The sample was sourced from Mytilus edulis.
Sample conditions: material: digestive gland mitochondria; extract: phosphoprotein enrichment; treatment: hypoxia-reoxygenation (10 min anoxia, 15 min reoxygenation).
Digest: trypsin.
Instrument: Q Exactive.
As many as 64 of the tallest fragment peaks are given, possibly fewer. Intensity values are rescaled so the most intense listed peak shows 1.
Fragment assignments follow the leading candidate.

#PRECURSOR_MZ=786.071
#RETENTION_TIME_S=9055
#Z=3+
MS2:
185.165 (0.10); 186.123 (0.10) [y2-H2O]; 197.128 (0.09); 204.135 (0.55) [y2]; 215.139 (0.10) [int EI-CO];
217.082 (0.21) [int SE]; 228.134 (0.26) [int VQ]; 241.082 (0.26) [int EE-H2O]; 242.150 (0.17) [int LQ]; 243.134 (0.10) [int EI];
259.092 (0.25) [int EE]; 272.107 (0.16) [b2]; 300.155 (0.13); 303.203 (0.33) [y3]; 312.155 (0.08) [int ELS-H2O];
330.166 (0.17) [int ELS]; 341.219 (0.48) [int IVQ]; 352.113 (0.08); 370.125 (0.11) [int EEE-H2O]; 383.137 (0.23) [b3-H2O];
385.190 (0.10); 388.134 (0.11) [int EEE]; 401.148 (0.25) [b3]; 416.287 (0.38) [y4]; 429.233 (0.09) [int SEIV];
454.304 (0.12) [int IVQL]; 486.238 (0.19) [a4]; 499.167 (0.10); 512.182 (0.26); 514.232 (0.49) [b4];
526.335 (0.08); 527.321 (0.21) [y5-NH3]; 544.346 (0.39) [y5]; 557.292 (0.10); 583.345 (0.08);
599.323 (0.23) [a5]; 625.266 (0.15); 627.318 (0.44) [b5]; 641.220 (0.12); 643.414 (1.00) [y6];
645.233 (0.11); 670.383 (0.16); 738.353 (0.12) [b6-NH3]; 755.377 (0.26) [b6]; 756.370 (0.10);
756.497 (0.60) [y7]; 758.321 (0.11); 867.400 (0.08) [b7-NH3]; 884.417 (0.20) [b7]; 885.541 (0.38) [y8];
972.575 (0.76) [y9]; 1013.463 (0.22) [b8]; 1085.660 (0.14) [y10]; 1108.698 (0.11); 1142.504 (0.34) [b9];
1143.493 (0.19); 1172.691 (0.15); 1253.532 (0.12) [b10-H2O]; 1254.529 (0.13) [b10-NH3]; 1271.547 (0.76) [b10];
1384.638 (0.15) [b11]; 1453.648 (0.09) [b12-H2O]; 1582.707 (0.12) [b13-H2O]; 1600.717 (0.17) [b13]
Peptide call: C[Pyro-carbamidomethyl]KEILQEEEELSEIVQLVGK
ID confidence: 0.75
Neutral mass: 2355.191 Da